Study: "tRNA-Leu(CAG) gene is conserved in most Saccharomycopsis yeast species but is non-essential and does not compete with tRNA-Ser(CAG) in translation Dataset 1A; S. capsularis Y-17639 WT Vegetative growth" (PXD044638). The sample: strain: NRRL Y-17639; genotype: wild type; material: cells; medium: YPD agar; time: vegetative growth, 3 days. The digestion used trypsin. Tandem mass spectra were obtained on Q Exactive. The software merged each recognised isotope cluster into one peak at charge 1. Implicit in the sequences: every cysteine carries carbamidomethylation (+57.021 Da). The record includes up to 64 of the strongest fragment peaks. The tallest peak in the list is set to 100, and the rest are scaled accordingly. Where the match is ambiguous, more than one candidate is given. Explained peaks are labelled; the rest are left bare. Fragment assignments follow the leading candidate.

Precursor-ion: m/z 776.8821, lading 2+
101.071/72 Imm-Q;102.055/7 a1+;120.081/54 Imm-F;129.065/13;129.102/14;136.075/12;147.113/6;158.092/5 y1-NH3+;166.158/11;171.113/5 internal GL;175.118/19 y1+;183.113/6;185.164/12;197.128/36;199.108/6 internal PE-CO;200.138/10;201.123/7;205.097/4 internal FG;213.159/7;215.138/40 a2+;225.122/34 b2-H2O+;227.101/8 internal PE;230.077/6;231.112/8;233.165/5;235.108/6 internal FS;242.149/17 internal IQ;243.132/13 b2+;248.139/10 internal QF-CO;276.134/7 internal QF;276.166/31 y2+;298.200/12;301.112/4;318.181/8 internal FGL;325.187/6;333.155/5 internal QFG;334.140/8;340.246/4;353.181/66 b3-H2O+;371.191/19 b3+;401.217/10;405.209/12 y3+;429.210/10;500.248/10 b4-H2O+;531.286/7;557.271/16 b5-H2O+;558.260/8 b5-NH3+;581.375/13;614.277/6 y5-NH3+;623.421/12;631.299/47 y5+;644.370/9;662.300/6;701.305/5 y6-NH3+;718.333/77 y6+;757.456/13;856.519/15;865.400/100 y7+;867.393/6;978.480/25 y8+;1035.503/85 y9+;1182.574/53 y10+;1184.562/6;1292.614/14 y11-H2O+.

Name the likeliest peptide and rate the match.
EIQFGLFSPEETR
How sure: very high, 99%

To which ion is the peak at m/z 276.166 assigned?
m/z 276.166 is assigned as y2+, that is, the last 2 residues (TR), charge 1+.

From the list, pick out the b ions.
b2 and b3.

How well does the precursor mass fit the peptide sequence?
From the calculated m/z, 776.8857, an error of -4.7 ppm follows.

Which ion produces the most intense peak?
For m/z 865.400, the assignment is y7+: the last 7 residues (FSPEETR), charge 1+.